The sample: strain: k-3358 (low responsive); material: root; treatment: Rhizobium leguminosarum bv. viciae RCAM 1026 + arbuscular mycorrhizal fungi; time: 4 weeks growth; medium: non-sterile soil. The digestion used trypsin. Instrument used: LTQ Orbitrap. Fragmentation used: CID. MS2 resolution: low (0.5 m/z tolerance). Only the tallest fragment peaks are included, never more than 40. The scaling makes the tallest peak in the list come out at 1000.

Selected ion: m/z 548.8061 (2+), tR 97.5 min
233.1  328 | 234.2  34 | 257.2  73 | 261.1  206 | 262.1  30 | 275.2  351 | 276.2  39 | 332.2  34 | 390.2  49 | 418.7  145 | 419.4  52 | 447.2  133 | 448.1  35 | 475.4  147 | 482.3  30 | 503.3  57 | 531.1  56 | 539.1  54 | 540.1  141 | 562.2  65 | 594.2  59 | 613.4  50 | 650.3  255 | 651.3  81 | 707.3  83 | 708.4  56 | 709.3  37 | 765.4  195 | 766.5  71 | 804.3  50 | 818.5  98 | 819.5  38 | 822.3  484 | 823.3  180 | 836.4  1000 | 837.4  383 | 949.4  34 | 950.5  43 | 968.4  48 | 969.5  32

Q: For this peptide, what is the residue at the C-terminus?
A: Lysine, symbol K.

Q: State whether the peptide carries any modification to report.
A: No, nothing to report.

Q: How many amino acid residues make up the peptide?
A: It has 9 residues.

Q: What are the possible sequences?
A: FLADFIDKK
Certainty: very high

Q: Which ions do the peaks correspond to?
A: y2 at 275.2 | y3 at 390.2 | y4 at 503.3 | y5 at 650.3 | y6 at 765.4 | y7 at 836.4 | y7^2 at 418.7 | y8 at 949.4 | y8^2 at 475.4 | b2 at 261.1 | b3 at 332.2 | b4 at 447.2 | b5 at 594.2 | b6 at 707.3 | b7 at 822.3 | b8 at 950.5 | y2-H2O at 257.2 | y7-H2O at 818.5 | b7-H2O at 804.3 | a2 at 233.1 | parent-H2O^2 at 540.1 | b4 M+1 at 448.1 | y5 M+1 at 651.3 | y6 M+1 at 766.5 | y7-H2O M+1 at 819.5 | b7 M+1 at 823.3 | y7 M+1 at 837.4

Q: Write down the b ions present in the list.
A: b2, b3, b4, b5, b6, b7 and b8.

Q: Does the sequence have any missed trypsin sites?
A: Yes, 1; the enzyme did not cut after K8.